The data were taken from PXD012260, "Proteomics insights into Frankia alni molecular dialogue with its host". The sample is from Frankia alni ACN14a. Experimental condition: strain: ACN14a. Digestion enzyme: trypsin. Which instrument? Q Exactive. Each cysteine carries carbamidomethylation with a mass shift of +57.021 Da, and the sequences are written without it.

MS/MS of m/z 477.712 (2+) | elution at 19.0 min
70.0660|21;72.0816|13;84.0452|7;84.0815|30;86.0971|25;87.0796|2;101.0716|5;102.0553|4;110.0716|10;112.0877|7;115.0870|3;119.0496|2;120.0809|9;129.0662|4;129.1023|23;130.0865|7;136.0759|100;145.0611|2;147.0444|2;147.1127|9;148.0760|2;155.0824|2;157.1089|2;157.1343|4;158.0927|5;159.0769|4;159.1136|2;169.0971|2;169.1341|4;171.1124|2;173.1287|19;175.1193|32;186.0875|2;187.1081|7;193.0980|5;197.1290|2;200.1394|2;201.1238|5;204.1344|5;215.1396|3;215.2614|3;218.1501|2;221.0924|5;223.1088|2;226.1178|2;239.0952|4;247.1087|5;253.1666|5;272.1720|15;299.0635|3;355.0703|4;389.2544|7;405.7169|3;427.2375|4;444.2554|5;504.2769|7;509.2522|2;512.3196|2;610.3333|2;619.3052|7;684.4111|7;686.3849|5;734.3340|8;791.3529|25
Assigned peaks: 175.1193 [y1], 389.2544 [y3], 504.2769 [y4], 619.3052 [y5], 734.3340 [y6], 791.3529 [y7], 221.0924 [b2], 157.1089 [y1-H2O], 158.0927 [y1-NH3], 193.0980 [a2], 197.1290 [int(TI-H2O)], 215.1396 [int(TI)], 86.0971 [immonium L/I], 112.0877 [immonium R-NH3], 136.0759 [immonium Y]
What it could be:
* YGDDDTIR 0.99
Modifications: none
Chemical formula: C39H59N11O17
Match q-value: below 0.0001
Source protein: CoA-binding enzyme (FRAAL5058, Q0RFP3)
Position in protein: 7-14
Neutral mass: 953.409 Da